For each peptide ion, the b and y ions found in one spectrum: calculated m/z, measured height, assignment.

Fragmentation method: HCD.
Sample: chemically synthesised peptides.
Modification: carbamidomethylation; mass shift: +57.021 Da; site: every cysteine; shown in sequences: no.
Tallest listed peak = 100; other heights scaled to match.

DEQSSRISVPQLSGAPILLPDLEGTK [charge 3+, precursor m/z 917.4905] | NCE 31
(147.113, 2) y1
(245.077, 4) b2
(248.160, 1) y2
(305.182, 9) y3
(373.135, 4) b3
(380.198, 2) y7(2+)
(434.225, 6) y4
(452.212, 2) b8(2+)
(460.167, 1) b4
(501.746, 2) b9(2+)
(547.309, 16) y5
(550.273, 4) b10(2+)
(598.350, 20) y11(2+)
(614.302, 10) b11(2+)
(633.869, 1) y12(2+)
(662.336, 6) y6
(670.844, 8) b12(2+)
(703.301, 5) b6
(714.360, 2) b13(2+)
(742.871, 3) b14(2+)
(759.388, 100) y7
(778.389, 6) b15(2+)
(816.385, 6) b7
(872.472, 32) y8
(874.993, 4) y17(2+)
(903.417, 9) b8
(985.556, 34) y9
(1002.485, 100) b9
(1098.641, 6) y10
(1195.693, 74) y11
(1227.596, 14) b11
(1266.730, 2) y12
(1323.752, 8) y13
(1340.680, 4) b12
(1410.784, 8) y14
(1427.713, 2) b13
(1484.734, 3) b14
(1523.868, 2) y15
(1555.771, 18) b15

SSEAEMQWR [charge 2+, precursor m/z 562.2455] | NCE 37
(175.071, 29) b2
(175.119, 61) y1
(304.114, 16) b3
(361.198, 28) y2
(375.151, 5) b4
(489.257, 26) y3
(620.297, 68) y4
(749.340, 65) y5
(820.377, 100) y6
(949.420, 35) y7
(1036.452, 4) y8

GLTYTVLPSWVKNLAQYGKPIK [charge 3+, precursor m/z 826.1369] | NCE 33
(147.113, 8) y1
(171.113, 25) b2
(260.197, 2) y2
(272.160, 30) b3
(353.218, 2) y6(2+)
(357.250, 42) y3
(435.224, 3) b4
(485.345, 3) y4
(536.271, 3) b5
(542.366, 7) y5
(630.377, 4) y11(2+)
(635.340, 4) b6
(679.911, 2) y12(2+)
(705.429, 7) y6
(772.951, 5) y13(2+)
(816.467, 7) y14(2+)
(833.488, 5) y7
(864.993, 100) y15(2+)
(904.525, 15) y8
(921.535, 38) y16(2+)
(971.070, 16) y17(2+)
(996.533, 2) b18(2+)
(1017.609, 5) y9
(1021.594, 36) y18(2+)
(1103.125, 10) y19(2+)
(1131.652, 16) y10
(1153.649, 8) y20(2+)
(1259.747, 14) y11
(1358.815, 6) y12
(1544.895, 2) y13
(1728.979, 10) y15

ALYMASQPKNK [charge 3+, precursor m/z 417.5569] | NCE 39
(131.081, 3) y2(2+)
(147.113, 13) y1
(185.128, 16) b2
(261.156, 47) y2
(348.192, 2) b3
(351.201, 3) y6(2+)
(386.719, 3) y7(2+)
(389.251, 12) y3
(452.239, 2) y8(2+)
(486.303, 100) y4
(614.362, 1) y5
(701.394, 17) y6
(772.431, 29) y7
(903.472, 7) y8

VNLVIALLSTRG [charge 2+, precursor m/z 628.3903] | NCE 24
(214.119, 47) b2
(232.140, 5) y2
(327.203, 79) b3
(333.188, 13) y3
(420.220, 39) y4
(426.271, 50) b4
(533.304, 33) y5
(539.355, 17) b5
(590.874, 12) b11(2+)
(610.392, 20) b6
(646.388, 33) y6
(717.425, 67) y7
(723.476, 16) b7
(830.509, 100) y8
(836.560, 13) b8
(929.578, 40) y9
(1042.662, 21) y10

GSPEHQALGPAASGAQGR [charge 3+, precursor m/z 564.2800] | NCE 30
(145.061, 9) b2
(175.119, 5) y1
(232.140, 5) y2
(244.632, 2) y5(2+)
(288.148, 6) y6(2+)
(323.667, 2) y7(2+)
(354.159, 2) b7(2+)
(360.199, 9) y3
(407.712, 51) y9(2+)
(410.701, 2) b8(2+)
(431.236, 12) y4
(436.223, 15) y10(2+)
(439.212, 5) b9(2+)
(487.738, 10) b10(2+)
(488.258, 65) y5
(523.257, 14) b11(2+)
(558.775, 5) b12(2+)
(575.290, 100) y6
(602.291, 4) b13(2+)
(636.274, 10) b6
(646.327, 69) y7
(660.842, 3) y14(2+)
(707.311, 17) b7
(717.364, 42) y8
(773.890, 9) y16(2+)
(814.417, 16) y9
(820.395, 30) b8
(871.438, 17) y10
(877.416, 40) b9
(1045.506, 5) b11

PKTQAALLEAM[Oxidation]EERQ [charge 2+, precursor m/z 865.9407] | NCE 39
(147.076, 7) y1
(226.155, 100) b2
(303.178, 34) y2
(327.203, 25) b3
(432.220, 53) y3
(455.261, 9) b4
(526.298, 8) b5
(561.263, 11) y4
(597.336, 11) b6
(710.420, 7) b7
(779.335, 13) y6
(908.378, 13) y7
(1021.462, 15) y8
(1134.546, 10) y9
(1205.583, 12) y10
(1276.620, 9) y11
(1404.679, 6) y12
(1505.726, 9) y13

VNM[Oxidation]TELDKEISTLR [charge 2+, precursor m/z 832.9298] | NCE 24
(175.119, 43) y1
(214.119, 18) b2
(361.154, 21) b3
(389.251, 19) y3
(462.202, 17) b4
(476.283, 42) y4
(589.367, 49) y5
(591.244, 29) b5
(704.328, 19) b6
(718.409, 58) y6
(726.374, 100) y12(2+)
(783.396, 94) y13(2+)
(819.355, 37) b7
(846.504, 96) y7
(961.531, 66) y8
(1074.615, 69) y9
(1076.493, 14) b9
(1189.577, 19) b10
(1203.658, 35) y10
(1304.706, 61) y11
(1451.741, 12) y12

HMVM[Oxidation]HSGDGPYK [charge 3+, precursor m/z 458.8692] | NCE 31
(147.113, 54) y1
(258.109, 2) b4(2+)
(269.107, 51) b2
(310.176, 12) y2
(326.638, 34) b5(2+)
(362.169, 1) y7(2+)
(368.175, 20) b3
(370.154, 21) b6(2+)
(398.665, 5) b7(2+)
(407.229, 9) y3
(430.698, 18) y8(2+)
(456.179, 27) b8(2+)
(464.250, 65) y4
(484.689, 100) b9(2+)
(504.216, 9) y9(2+)
(515.211, 31) b4
(533.216, 30) b10(2+)
(553.750, 14) y10(2+)
(579.277, 12) y5
(614.747, 6) b11(2+)
(619.271, 22) y11(2+)
(636.299, 53) y6
(652.269, 9) b5
(723.331, 70) y7
(739.301, 1) b6
(860.390, 13) y8
(911.350, 1) b8
(968.371, 11) b9
(1007.425, 1) y9

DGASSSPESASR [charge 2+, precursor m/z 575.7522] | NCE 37
(173.056, 77) b2
(175.119, 8) y1
(244.093, 42) b3
(262.151, 3) y2
(323.661, 24) y6(2+)
(331.125, 7) b4
(333.188, 6) y3
(420.220, 25) y4
(549.263, 9) y5
(646.315, 100) y6
(733.348, 43) y7
(820.380, 57) y8
(907.412, 70) y9
(978.449, 3) y10

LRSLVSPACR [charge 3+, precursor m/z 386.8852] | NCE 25
(175.119, 4) y1
(203.597, 1) y3(2+)
(235.658, 1) b4(2+)
(252.123, 66) y4(2+)
(270.192, 2) b2
(285.192, 1) b5(2+)
(295.639, 16) y5(2+)
(328.708, 14) b6(2+)
(335.150, 10) y2
(357.224, 6) b3
(377.235, 1) b7(2+)
(406.187, 34) y3
(470.309, 54) b4
(503.239, 100) y4
(569.377, 52) b5
(590.271, 37) y5
(656.409, 23) b6
(689.340, 1) y6
(984.530, 1) b9

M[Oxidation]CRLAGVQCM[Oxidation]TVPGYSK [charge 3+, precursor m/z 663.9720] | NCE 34
(147.113, 5) y1
(199.108, 1) y3(2+)
(232.591, 1) b3(2+)
(234.145, 13) y2
(276.145, 2) y5(2+)
(289.133, 1) b4(2+)
(308.073, 4) b2
(324.651, 1) b5(2+)
(353.162, 6) b6(2+)
(397.208, 6) y3
(402.696, 3) b7(2+)
(454.230, 8) y4
(464.174, 4) b3
(466.726, 4) b8(2+)
(529.736, 2) y9(2+)
(546.741, 3) b9(2+)
(551.282, 100) y5
(577.258, 3) b4
(593.765, 1) y10(2+)
(648.296, 12) b5
(650.351, 9) y6
(670.783, 1) b11(2+)
(705.317, 28) b6
(751.398, 8) y7
(804.385, 30) b7
(898.434, 4) y8
(932.444, 15) b8
(1058.464, 4) y9
(1092.475, 2) b9

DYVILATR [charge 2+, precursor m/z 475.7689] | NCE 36
(175.119, 23) y1
(276.167, 7) y2
(279.098, 67) b2
(347.204, 24) y3
(378.166, 12) b3
(460.288, 68) y4
(491.250, 1) b4
(573.372, 100) y5
(672.440, 60) y6